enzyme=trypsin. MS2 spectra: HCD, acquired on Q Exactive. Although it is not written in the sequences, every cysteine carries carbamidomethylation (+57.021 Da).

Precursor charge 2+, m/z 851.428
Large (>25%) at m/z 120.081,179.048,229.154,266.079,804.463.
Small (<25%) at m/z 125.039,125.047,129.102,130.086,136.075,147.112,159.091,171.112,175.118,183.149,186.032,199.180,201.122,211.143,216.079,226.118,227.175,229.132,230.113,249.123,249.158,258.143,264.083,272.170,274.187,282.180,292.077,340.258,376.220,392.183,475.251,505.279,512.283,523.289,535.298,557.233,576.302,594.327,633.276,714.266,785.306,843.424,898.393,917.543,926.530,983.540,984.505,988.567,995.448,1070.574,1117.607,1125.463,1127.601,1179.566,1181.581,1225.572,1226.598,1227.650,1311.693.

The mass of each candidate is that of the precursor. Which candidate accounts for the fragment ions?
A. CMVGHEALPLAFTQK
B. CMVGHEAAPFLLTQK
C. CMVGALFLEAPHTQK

A; CMVGHEALPLAFTQK. In terms of matched b and y ions, the counts are 15 for A, 9 for B and 5 for C.

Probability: 99%
Interpreted peaks: 120.081: Imm-F, 129.102: y1-H2O, 130.086: y1-NH3, 147.112: y1, 258.143: y2-NH3, 264.083: a2, 282.180: int ALP, 292.077: b2, 376.220: y3, 505.279: y4-H2O, 523.289: y4, 594.327: y5, 714.266: b6, 785.306: b7, 804.463: y7, 898.393: b8, 917.543: y8, 988.567: y9, 995.448: b9, 1117.607: y10, 1179.566: b11, 1311.693: y12